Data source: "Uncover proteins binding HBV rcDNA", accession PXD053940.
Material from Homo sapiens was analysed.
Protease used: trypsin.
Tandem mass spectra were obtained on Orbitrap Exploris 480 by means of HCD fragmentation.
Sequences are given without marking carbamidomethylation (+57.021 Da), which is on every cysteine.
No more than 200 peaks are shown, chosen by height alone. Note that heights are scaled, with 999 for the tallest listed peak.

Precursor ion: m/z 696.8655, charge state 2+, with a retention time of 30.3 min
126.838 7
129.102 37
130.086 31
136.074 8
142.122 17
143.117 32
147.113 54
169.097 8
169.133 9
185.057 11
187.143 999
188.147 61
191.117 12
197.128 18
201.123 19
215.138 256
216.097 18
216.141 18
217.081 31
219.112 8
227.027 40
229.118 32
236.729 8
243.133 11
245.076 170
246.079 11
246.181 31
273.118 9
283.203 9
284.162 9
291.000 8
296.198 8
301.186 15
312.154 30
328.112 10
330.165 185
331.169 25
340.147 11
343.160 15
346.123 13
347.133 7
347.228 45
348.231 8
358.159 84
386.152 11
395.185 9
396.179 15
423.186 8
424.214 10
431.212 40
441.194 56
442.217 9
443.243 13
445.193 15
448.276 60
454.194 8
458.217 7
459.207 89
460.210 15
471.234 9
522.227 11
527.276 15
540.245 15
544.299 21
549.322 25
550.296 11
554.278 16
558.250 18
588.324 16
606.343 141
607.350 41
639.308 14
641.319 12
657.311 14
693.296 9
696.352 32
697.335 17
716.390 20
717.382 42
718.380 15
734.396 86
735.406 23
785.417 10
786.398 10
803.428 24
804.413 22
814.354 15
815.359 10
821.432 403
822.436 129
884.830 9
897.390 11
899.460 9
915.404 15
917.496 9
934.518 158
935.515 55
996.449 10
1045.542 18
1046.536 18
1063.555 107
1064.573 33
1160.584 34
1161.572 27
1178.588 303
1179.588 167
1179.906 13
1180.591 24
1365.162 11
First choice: TLDELSQGTTTVK
How sure: confident
Modifications: none; Calculated monoisotopic mass: 1391.7144 Da; Precursor mass error: +1.5 ppm; Share of listed intensity explained: 86%; Bonds covered: 11 of 12; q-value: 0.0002; Neutral mass: 1391.716 Da; Order not fixed by the main ion series: T1-L2
Interpreted peaks: y1-18 at 129.102 | y1-17 at 130.086 | y1 at 147.113 | a2 at 187.143 | a2 iso1 at 188.147 | b2-18 at 197.128 | int(LS) at 201.123 | b2 at 215.138 | int(SQ) at 216.097 | b2 iso1 at 216.141 | int(DE-28) at 217.081 | int(LD) at 229.118 | int(EL) at 243.133 | int(DE) at 245.076 | int(DE) iso1 at 246.079 | y2 at 246.181 | int(SQG) at 273.118 | b3-18 at 312.154 | b3 at 330.165 | b3 iso1 at 331.169 | int(LDE-18) at 340.147 | y3 at 347.228 | y3 iso1 at 348.231 | int(LDE) at 358.159 | a4 at 431.212 | b4-18 at 441.194 | int(DELS) at 445.193 | y4 at 448.276 | b4 at 459.207 | b4 iso1 at 460.210 | y5 at 549.322 | b5-18 at 554.278 | y6 at 606.343 | y6 iso1 at 607.350 | b6-18 at 641.319 | y7-18 at 716.390 | y7-17 at 717.382 | y7-17 iso1 at 718.380 | y7 at 734.396 | y7 iso1 at 735.406 | y8-18 at 803.428 | y8-17 at 804.413 | y8 at 821.432 | y8 iso1 at 822.436 | y9-17 at 917.496 | y9 at 934.518 | y9 iso1 at 935.515 | y10-18 at 1045.542 | y10 at 1063.555 | y11-18 at 1160.584 | y11-17 at 1161.572 | y11 at 1178.588 | y11 iso1 at 1179.588 | y11 iso2 at 1180.591